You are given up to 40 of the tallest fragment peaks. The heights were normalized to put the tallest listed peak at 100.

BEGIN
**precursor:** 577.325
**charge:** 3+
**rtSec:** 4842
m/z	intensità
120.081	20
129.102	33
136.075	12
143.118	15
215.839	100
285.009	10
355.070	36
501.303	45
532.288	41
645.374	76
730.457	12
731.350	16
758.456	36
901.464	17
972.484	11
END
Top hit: RFLDLLAGIDDPEKK - very likely
Monoisotopic mass: 1728.9410 Da | Protein match: GMP synthase [glutamine-hydrolyzing] (guaA, Q8DU81) | Residues: 288-302 | Species: Streptococcus mutans | Observed mass: 1728.953 Da | Residues the ladder does not order: R1-D4, G8-I9, P12-K15
Explained peaks:
* 120.081 = imm(F)
* 129.102 = y1-H2O
* 501.303 = y4
* 532.288 = b4
* 645.374 = b5
* 730.457 = a6
* 731.350 = y6
* 758.456 = b6
* 901.464 = y8

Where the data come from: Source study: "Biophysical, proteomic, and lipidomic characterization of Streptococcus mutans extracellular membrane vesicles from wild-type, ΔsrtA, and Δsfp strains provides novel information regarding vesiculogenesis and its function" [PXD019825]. Species of origin: Streptococcus mutans serotype C. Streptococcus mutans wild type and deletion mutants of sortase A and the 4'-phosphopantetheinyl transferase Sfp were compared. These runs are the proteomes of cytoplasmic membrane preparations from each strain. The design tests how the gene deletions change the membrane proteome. Experimental condition: material: cytoplasmic membrane; medium: Terleckyj defined medium; genotype: sfp deletion. The proteins were cleaved with trypsin. What were the spectra measured on? Q Exactive HF.